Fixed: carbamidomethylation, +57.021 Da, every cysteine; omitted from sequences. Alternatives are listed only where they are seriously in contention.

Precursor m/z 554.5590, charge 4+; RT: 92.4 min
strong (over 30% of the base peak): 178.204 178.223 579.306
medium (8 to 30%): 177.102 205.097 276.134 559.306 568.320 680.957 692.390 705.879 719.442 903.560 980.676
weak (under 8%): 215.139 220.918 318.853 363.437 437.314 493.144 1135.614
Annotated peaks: 579.306 y4 | 692.390 y5 +L | 568.320 b10++ | 705.879 b12++ +FQ | 559.306 b10-H2O++
Possible sequences:
  KHLNTQQLTAFQLLFAWR - tentative, 60%
  anything else - tentative, 40%
Measured neutral mass: 2214.207 Da

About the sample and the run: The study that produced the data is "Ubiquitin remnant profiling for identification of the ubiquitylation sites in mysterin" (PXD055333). Material from Homo sapiens was analysed. Recorded for this sample: strain: HEK293T; material: cells; genotype: mysterin RING finger mutant (H4014N) overexpression; extract: K-ε-GG ubiquitin remnant peptide enrichment. Cleavage enzyme: trypsin. MS instrument: Orbitrap Fusion Lumos | fragmentation: HCD.